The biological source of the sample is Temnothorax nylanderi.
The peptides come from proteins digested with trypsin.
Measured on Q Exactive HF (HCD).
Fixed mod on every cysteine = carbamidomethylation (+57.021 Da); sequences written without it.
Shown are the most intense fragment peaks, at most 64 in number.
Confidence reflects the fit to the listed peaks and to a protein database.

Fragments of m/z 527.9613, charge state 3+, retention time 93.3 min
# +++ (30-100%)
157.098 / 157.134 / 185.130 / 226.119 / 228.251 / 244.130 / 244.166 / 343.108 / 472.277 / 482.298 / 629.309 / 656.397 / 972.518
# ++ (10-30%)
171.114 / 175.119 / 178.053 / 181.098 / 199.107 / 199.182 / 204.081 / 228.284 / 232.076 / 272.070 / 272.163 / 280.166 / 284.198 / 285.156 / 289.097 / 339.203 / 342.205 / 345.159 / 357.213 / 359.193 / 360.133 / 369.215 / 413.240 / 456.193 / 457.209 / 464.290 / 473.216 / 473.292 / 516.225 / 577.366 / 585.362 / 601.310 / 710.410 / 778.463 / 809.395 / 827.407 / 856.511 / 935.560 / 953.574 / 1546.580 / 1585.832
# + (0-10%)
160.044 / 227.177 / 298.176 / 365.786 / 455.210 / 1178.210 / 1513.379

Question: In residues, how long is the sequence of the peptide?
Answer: The peptide has 15 residues.

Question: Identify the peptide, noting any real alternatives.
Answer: GVQCALPTVALIDKP [0.99]

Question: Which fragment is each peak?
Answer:
b6 629.309
y2 244.166
y4 472.277
b2 157.098
internal-PTVAL 482.298
y6 656.397
b5 516.225
internal-QCA 360.133
internal-QCAL 473.216
y3 359.193
y5 585.362
internal-CAL 345.159
internal-IDK 357.213
internal-PTV-H2O 280.166
internal-ALID 413.240
y9 953.574
b3 285.156
a6 601.310
internal-LID 342.205
y9-H2O 935.560
internal-PTVA 369.215
b8 827.407
internal-VAL 284.198
y8 856.511
b8-H2O 809.395
internal-TVA 272.163
internal-PTV 298.176

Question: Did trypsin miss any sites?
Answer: None present.

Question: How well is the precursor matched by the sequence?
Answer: The expected m/z is 527.9605, making the error +1.6 ppm.

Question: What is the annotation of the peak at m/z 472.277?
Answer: What appears at m/z 472.277 is y4, namely the last 4 residues (IDKP), charge 1+.